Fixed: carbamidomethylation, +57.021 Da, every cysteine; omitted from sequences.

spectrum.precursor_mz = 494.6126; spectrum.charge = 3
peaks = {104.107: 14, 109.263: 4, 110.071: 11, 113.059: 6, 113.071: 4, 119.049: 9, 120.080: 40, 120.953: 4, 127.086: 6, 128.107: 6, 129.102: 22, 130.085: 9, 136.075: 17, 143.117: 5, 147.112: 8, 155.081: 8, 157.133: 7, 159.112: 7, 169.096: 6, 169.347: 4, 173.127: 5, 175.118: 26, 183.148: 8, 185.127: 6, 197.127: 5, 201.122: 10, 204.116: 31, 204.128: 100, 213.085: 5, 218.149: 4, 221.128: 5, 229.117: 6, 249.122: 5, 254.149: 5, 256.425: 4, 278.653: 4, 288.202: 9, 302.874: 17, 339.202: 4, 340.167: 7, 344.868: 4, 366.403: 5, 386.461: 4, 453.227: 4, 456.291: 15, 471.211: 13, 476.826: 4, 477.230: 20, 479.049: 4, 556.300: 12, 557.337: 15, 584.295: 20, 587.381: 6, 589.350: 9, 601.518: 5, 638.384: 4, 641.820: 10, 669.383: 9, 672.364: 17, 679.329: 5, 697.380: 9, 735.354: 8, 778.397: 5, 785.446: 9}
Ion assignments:
175.12 → y1
584.30 → b5
672.36 → y6
557.34 → y5
456.29 → y4
471.21 → b4
556.30 → a5
697.38 → b6
288.20 → y2
669.38 → a6
785.45 → y7
Best hit: GRPCLILDTPALR [99%]
Mods: only the fixed ones
Elemental formula: C64H112N20O18S
Calculated mass: 1480.8184 Da
Precursor mass error: -1.6 ppm
Explained intensity: 22%
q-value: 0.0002
Neutral mass: 1480.816 Da

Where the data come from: The analysed material came from Mus musculus. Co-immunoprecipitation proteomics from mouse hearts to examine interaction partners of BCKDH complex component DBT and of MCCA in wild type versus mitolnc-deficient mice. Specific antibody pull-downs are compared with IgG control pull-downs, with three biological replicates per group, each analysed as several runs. Recorded for this sample: genotype: wild type; treatment: anti-DBT antibody pull-down. Digestion protease: trypsin. Acquisition details: instrument Q Exactive, fragmentation HCD.